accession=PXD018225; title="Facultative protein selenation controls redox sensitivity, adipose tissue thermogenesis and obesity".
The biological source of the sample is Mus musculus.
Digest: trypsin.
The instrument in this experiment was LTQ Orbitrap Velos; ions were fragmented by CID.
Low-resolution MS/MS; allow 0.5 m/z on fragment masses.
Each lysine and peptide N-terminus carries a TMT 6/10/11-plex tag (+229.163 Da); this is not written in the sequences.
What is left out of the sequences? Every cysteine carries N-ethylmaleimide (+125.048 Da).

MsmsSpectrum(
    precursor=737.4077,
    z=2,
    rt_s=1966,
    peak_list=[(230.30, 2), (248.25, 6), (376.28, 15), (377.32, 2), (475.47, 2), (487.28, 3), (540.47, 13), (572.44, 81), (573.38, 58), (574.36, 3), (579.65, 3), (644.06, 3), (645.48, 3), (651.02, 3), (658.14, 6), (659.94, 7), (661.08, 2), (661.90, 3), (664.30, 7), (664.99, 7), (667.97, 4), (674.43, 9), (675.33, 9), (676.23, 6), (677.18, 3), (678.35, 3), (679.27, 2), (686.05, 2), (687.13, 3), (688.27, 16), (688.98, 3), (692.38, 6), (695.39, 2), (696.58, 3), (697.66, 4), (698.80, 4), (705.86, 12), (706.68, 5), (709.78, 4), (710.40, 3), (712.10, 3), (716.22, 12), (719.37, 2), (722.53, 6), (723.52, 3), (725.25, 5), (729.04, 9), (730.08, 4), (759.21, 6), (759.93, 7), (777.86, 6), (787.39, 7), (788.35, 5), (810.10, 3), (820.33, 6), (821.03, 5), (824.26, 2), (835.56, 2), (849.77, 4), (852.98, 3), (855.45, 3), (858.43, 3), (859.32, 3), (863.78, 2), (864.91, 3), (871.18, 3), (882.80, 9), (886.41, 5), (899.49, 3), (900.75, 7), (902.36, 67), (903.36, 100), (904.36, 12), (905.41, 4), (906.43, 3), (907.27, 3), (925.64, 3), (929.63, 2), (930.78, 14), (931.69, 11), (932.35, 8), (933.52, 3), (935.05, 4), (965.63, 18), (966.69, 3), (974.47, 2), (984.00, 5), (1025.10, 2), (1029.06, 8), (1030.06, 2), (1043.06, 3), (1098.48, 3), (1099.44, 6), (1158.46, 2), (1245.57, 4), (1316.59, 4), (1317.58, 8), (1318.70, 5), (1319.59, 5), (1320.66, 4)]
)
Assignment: SCEIDPVK
Match probability: 98%
Mods: only the fixed ones | Elemental formula: C59[13C]8H110N12[15N]2O20S | Error: +3.9 ppm | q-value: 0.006 | Observed mass: 1472.801 Da | Residues the ladder does not order: S1-C2
Peak identities:
376.28,y1
377.32,y1 M+1
475.47,y2
572.44,y3
674.43,b3
787.39,b4
902.36,b5
929.63,y6
1098.48,b7